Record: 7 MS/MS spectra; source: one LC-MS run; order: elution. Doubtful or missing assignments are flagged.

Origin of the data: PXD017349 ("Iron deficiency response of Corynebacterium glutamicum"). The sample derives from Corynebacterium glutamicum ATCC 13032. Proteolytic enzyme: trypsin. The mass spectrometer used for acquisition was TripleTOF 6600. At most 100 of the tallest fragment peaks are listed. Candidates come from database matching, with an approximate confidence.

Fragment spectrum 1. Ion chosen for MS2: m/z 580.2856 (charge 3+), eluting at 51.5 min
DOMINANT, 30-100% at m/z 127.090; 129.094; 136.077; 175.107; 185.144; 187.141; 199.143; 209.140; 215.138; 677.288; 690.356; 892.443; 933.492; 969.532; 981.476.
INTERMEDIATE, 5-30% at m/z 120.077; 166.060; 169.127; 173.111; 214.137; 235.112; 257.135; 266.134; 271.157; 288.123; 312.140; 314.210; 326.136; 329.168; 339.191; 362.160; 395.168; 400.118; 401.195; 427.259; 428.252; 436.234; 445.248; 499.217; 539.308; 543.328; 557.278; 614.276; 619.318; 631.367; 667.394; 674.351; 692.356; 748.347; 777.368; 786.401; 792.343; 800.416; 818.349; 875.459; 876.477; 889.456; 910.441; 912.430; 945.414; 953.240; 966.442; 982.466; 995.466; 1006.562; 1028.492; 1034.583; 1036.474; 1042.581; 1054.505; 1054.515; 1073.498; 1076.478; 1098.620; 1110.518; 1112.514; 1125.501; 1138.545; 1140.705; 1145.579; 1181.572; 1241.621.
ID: AMEILAEAGYAGRGDSK
Confidence: 0.90
Precursor mass error: -0.4 ppm
Share of listed intensity explained: 12%
Backbone bonds with an ion: 5 of 16
Species: Corynebacterium glutamicum
Fragment ions:
| m/z | ion |
|---|---|
| 136.077 | Y immonium |
| 619.318 | y6 |
| 690.356 | y7 |
| 910.441 | y9 |
| 981.476 | y10 |
| 1110.518 | y11 |

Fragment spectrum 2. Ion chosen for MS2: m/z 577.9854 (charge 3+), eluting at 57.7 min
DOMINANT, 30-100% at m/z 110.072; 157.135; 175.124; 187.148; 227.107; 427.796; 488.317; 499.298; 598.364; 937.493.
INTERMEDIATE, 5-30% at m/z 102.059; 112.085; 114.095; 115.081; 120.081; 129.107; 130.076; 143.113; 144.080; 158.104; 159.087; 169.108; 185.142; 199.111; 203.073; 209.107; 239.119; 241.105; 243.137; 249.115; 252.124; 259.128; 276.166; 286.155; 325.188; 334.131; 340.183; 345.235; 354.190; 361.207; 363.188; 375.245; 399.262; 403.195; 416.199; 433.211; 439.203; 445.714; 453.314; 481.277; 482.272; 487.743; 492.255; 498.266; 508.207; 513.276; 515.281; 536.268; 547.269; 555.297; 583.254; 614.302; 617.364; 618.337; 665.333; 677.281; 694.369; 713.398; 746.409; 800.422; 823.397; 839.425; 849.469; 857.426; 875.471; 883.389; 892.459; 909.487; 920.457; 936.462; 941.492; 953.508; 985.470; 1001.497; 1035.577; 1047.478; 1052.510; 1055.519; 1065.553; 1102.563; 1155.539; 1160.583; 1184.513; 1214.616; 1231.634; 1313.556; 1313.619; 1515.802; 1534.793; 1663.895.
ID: TLPEIIQHSDVPVGAR
Confidence: 0.90
Precursor mass error: +1.6 ppm
Share of listed intensity explained: 17%
Backbone bonds with an ion: 6 of 15
Species: Corynebacterium glutamicum
Fragment ions:
| m/z | ion |
|---|---|
| 110.072 | H immonium |
| 286.155 | y3-NH3 |
| 482.272 | y5-NH3 |
| 499.298 | y5 |
| 598.364 | y6 |
| 713.398 | y7 |
| 800.422 | y8 |
| 920.457 | y9-NH3 |
| 937.493 | y9 |
| 1065.553 | y10 |
Further peaks fit a co-eluting peptide: AIGTPAHEFRELNEEELVTR (4+), giving y2 276.166, y4 488.317, y5 617.364, y6 746.409, y12 1534.793

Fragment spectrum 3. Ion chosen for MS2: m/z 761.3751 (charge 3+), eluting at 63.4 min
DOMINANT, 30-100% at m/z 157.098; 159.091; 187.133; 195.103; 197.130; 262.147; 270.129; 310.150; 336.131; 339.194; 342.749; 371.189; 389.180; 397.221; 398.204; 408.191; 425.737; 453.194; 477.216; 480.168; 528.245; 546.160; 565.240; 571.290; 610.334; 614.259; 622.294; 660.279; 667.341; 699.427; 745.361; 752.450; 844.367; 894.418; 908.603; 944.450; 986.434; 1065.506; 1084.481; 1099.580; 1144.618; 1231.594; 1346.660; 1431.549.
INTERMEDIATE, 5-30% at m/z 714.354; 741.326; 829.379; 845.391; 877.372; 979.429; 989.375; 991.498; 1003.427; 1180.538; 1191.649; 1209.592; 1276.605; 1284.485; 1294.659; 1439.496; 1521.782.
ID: IITIEGDGHDSTVVWNPGESR
Confidence: 0.90
Precursor mass error: +2.6 ppm
Share of listed intensity explained: 14%
Backbone bonds with an ion: 5 of 20
Species: Corynebacterium glutamicum
Fragment ions:
| m/z | ion |
|---|---|
| 159.091 | W immonium |
| 262.147 | y2 |
| 528.245 | y5-NH3 |
| 845.391 | y7 |
| 944.450 | y8 |
| 1231.594 | y11 |
| 1346.660 | y12 |

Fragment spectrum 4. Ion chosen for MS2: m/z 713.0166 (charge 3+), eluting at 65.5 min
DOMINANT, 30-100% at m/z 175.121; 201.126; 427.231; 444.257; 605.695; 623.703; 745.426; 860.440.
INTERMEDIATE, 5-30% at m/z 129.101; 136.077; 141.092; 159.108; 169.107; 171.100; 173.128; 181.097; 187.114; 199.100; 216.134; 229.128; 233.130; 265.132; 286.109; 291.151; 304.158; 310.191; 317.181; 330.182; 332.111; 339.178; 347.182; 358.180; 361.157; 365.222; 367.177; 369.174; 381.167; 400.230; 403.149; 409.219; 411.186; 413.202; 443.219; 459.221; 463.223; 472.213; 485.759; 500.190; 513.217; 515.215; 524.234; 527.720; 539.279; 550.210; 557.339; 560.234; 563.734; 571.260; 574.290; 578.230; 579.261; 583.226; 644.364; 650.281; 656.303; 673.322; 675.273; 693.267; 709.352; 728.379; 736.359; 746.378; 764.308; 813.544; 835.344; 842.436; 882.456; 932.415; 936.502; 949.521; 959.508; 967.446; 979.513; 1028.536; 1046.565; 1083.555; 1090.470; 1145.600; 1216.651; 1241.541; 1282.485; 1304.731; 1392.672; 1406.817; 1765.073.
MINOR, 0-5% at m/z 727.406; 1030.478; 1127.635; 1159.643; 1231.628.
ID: DLPTYTDDAVSVDTSIPATR
Confidence: 0.99
Precursor mass error: +2.7 ppm
Share of listed intensity explained: 37%
Backbone bonds with an ion: 10 of 19
Species: Corynebacterium glutamicum
Fragment ions:
| m/z | ion |
|---|---|
| 136.077 | Y immonium |
| 175.121 | y1 |
| 201.126 | a2 |
| 330.182 | y3-NH3 |
| 332.111 | TDD internal |
| 427.231 | y4-NH3 |
| 444.257 | y4 |
| 557.339 | y5 |
| 644.364 | y6 |
| 673.322 | b6-H2O |
| 693.267 | PTYTDD internal |
| 727.406 | y7-H2O |
| 745.426 | y7 |
| 842.436 | y8-H2O |
| 860.440 | y8 |
| 959.508 | y9 |
| 1028.536 | y10-H2O |
| 1046.565 | y10 |
| 1145.600 | y11 |
| 1216.651 | y12 |

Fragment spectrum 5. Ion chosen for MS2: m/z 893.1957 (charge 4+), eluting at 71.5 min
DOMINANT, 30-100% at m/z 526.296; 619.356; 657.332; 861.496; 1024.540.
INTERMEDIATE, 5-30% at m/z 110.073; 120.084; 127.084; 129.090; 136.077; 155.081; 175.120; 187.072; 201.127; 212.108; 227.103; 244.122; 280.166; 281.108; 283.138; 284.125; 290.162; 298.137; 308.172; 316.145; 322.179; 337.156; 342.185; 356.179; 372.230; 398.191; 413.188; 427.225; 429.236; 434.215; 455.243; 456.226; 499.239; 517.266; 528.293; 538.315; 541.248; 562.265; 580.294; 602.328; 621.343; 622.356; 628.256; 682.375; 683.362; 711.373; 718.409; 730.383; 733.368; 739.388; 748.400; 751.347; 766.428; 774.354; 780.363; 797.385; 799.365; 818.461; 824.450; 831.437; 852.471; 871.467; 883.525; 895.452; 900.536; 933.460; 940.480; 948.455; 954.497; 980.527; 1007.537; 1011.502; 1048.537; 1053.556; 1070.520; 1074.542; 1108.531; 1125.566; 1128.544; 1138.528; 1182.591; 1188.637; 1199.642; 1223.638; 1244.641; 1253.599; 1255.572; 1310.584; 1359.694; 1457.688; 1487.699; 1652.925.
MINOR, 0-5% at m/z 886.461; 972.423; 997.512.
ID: IGPEEGAQTLTGGKVNKVDGMENGYYIEPTVFR
Confidence: 0.60
Runners-up: other, 0.40
Fragment ions:
| m/z | ion |
|---|---|
| 136.077 | Y immonium |
| 175.120 | y1 |
| 284.125 | GPE internal |
| 602.328 | y5-NH3 |
| 619.356 | y5 |
| 711.373 | b15-NH3²⁺ |
| 730.383 | y6-H2O |
| 748.400 | y6 |
| 861.496 | y7 |
| 1007.537 | y8-NH3 |
| 1024.540 | y8 |
| 1244.641 | y10 |
| 1487.699 | y12 |

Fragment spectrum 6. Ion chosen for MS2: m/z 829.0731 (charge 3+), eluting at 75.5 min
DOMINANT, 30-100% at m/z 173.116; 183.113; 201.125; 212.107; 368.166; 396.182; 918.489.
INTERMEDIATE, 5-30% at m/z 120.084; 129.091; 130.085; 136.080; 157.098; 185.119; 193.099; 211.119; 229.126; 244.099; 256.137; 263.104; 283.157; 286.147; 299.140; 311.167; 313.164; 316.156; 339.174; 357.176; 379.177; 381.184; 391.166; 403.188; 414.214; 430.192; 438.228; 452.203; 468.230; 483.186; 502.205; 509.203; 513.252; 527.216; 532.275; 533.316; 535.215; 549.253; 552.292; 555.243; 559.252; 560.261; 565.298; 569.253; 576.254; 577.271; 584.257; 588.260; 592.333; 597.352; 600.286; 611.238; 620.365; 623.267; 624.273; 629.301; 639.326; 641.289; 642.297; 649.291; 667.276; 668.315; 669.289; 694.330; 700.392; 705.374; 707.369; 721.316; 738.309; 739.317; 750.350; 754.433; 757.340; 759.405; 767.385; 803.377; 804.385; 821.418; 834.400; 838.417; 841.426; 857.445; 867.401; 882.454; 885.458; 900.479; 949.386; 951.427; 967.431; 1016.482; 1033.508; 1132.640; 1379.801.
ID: EVGAGYFDQIATTVDPNSSTTALK
Confidence: 0.90
Precursor mass error: -1.8 ppm
Share of listed intensity explained: 25%
Backbone bonds with an ion: 6 of 23
Species: Corynebacterium glutamicum
Fragment ions:
| m/z | ion |
|---|---|
| 120.084 | F immonium |
| 130.085 | y1-NH3 |
| 201.125 | a2 |
| 357.176 | b4 |
| 391.166 | FDQ internal |
| 396.182 | b5-H2O |
| 483.186 | GYFD internal |
| 559.252 | b6-H2O |
| 577.271 | b6 |
| 588.260 | PNSSTT internal |
| 620.365 | y6 |
| 900.479 | y9-H2O |
| 918.489 | y9 |
| 967.431 | b9 |
| 1016.482 | y10-NH3 |
| 1033.508 | y10 |

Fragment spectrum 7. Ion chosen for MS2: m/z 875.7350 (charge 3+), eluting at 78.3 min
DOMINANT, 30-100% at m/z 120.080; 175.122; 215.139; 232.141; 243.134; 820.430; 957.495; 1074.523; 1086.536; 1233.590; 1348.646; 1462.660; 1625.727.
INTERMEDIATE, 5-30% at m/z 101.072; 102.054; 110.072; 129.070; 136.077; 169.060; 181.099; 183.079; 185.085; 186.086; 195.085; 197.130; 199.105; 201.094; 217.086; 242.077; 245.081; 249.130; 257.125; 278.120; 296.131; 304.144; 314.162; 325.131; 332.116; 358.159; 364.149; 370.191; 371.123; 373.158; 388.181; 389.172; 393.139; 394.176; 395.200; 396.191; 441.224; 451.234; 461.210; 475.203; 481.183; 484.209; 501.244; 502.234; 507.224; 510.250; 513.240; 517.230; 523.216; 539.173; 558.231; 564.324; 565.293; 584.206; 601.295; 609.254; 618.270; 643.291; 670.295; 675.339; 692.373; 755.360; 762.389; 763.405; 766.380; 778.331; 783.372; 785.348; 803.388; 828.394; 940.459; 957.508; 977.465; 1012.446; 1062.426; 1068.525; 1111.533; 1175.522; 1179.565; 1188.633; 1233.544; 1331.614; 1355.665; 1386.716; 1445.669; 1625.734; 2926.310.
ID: IEAGQGSDELYNDFEHGAQLFER
Confidence: 0.99
Precursor mass error: +2.0 ppm
Share of listed intensity explained: 43%
Backbone bonds with an ion: 13 of 22
Species: Corynebacterium glutamicum
Fragment ions:
| m/z | ion |
|---|---|
| 101.072 | Q immonium |
| 102.054 | E immonium |
| 110.072 | H immonium |
| 120.080 | F immonium |
| 136.077 | Y immonium |
| 175.122 | y1 |
| 215.139 | a2 |
| 243.134 | b2 |
| 257.125 | AGQ internal |
| 358.159 | DEL internal |
| 393.139 | YND internal |
| 451.234 | y3 |
| 564.324 | y4 |
| 675.339 | y5-NH3 |
| 692.373 | y5 |
| 763.405 | y6 |
| 820.430 | y7 |
| 940.459 | y8-NH3 |
| 957.495 | y8 |
| 1068.525 | y9-H2O |
| 1086.536 | y9 |
| 1233.590 | y10 |
| 1331.614 | y11-NH3 |
| 1348.646 | y11 |
| 1445.669 | y12-NH3 |
| 1462.660 | y12 |
| 1625.734 | y13 |
Further peaks fit a co-eluting peptide: TDFPTLPSEFIPGDGR (2+), giving y2 232.141, b3 364.149, y5 501.244, y9 977.465, y10 1074.523